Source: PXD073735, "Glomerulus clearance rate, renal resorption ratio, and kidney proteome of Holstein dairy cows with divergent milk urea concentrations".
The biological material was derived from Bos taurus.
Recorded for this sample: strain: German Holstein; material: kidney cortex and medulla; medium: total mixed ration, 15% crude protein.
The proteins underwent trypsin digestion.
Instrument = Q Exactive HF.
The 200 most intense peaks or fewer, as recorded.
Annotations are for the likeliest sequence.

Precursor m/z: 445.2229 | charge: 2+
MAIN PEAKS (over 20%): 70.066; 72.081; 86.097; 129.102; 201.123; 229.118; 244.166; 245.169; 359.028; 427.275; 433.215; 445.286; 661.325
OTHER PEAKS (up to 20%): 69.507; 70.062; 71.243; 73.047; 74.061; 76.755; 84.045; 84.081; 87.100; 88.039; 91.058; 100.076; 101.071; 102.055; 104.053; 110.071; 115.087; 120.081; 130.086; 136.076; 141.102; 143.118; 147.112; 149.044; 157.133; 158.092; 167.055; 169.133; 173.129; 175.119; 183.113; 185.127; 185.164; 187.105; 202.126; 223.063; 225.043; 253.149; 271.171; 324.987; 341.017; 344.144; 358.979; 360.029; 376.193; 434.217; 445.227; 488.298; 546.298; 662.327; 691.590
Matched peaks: 175.119 (y(1)), 376.193 (y(3)), 433.215 (y(4)), 546.298 (y(5)), 661.325 (y(6)), 229.118 (b(2)), 344.144 (b(3)), 158.092 (y(1)-NH3), 88.039 (a(1)), 201.123 (a(2)), 86.097 (imm L/I), 87.100 (imm L/I isotope), 202.126 (a(2) isotope), 434.217 (y(4) isotope), 662.327 (y(6) isotope)
Assignment: DLDLGSNR [0.99]
Monoisotopic mass: 888.4301 Da
Mass error: +1.3 ppm
Share of listed intensity explained: 41%
Backbone bonds with an ion: 5 of 7
Measured neutral mass: 888.431 Da
Order taken from the database: D1-L2, S6-N7